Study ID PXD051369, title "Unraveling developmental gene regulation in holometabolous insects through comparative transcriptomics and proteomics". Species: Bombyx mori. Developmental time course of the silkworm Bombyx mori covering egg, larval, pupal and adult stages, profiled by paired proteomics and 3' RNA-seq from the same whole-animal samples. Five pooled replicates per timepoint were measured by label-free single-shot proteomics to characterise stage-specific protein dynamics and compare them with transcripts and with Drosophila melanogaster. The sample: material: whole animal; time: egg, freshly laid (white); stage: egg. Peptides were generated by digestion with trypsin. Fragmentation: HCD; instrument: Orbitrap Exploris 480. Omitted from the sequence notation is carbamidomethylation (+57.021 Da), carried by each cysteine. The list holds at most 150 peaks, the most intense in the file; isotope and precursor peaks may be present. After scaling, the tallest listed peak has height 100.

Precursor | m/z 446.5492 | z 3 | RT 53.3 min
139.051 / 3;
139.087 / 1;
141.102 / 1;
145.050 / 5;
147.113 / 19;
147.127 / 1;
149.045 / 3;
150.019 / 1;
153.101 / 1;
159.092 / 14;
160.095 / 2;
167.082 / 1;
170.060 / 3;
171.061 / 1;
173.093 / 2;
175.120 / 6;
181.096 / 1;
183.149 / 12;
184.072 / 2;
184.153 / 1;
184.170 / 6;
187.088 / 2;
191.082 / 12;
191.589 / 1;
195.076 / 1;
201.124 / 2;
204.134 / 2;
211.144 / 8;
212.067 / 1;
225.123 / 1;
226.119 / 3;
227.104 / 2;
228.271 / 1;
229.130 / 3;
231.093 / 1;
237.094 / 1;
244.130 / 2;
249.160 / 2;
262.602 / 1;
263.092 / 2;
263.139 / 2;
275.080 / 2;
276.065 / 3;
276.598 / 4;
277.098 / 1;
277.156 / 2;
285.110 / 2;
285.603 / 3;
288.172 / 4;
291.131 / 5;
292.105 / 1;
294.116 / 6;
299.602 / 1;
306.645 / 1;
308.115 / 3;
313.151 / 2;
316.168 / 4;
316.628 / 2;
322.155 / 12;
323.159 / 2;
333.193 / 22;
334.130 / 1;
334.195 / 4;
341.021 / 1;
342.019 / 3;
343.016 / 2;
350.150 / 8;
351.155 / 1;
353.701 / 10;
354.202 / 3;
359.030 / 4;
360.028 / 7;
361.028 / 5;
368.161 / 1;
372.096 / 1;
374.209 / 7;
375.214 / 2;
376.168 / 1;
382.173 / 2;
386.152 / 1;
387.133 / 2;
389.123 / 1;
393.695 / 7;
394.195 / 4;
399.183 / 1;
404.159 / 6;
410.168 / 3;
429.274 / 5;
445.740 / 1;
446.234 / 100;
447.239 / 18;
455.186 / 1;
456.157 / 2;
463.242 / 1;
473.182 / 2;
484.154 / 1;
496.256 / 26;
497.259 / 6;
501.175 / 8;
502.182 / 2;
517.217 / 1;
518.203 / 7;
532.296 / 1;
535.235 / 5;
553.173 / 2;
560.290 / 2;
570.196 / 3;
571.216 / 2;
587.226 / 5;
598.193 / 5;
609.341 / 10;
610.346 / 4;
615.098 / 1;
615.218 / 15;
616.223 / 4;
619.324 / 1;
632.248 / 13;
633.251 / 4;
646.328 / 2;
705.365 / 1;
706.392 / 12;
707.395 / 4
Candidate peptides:
  KDCNNPIYWK: 0.99
Molecular formula: C60H88N16O17S
Calculated mass: 1336.6234 Da
Precursor mass error: +1.8 ppm
Intensity explained: 48%
Bond coverage: 8 of 9
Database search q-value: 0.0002
Protein: Uncharacterized protein (A0A8R2HNS8)
Protein positions: 43-52
Species: Bombyx mori
Explained peaks: 496.256 is y3 | 333.193 is y2 | 147.113 is y1 | 615.218 is b5-NH3 | 159.092 is imm W | 632.248 is b5 | 183.149 is internal-PI-CO | 322.155 is internal-YW-CO | 706.392 is y5 | 609.341 is y4 | 353.701 is y5^2 | 501.175 is b4-NH3 | 350.150 is internal-YW | 211.144 is internal-PI | 374.209 is internal-PIY | 518.203 is b4 | 497.259 is y3 M+1 | 404.159 is b3 | 707.395 is y5 M+1 | 633.251 is b5 M+1 | 616.223 is b5-NH3 M+1 | 334.195 is y2 M+1 | 316.168 is y2-NH3 | 610.346 is y4 M+1 | 226.119 is b2-H2O | 308.115 is b5-NH3^2 | 276.065 is internal-DC | 354.202 is y5^2 M+1 | 244.130 is b2 | 323.159 is internal-YW-CO M+1 | 316.628 is b5^2 | 560.290 is internal-PIYW | 502.182 is b4-NH3 M+1 | 275.080 is internal-CN | 249.160 is internal-IY-CO | 160.095 is imm W M+1 | 387.133 is b3-NH3 | 227.104 is b2-NH3 | 375.214 is internal-PIY M+1 | 277.156 is internal-IY | 386.152 is b3-H2O | 389.123 is internal-CNN | 184.153 is internal-PI-CO M+1 | 351.155 is internal-YW M+1 | 376.168 is a3